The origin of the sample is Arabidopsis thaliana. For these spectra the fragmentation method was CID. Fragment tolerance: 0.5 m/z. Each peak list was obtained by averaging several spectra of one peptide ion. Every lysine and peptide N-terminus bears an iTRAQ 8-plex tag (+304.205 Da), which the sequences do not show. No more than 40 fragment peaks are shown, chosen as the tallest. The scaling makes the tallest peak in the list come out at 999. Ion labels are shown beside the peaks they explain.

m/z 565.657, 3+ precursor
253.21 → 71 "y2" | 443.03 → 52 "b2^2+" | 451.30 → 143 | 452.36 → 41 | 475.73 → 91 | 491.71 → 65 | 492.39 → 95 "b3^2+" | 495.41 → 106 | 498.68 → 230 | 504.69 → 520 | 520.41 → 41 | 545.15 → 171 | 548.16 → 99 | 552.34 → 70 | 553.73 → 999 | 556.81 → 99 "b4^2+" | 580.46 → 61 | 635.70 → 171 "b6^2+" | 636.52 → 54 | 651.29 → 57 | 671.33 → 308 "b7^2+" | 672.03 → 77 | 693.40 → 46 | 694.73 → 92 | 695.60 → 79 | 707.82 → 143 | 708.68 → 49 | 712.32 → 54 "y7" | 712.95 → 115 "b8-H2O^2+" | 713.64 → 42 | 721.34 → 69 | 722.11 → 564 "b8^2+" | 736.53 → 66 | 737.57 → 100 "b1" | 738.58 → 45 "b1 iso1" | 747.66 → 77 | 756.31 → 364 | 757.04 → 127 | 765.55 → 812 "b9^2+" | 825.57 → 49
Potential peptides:
1. KFVESAATSF | almost certain, 99%
Modifications: only the fixed ones; Elemental formula: C64[13C]14H123N17[15N]2O22; Protein: Oxygen-evolving enhancer protein 2-1, chloroplastic (PSBP1, Q42029); Position in protein: 251-260; Organism: Arabidopsis thaliana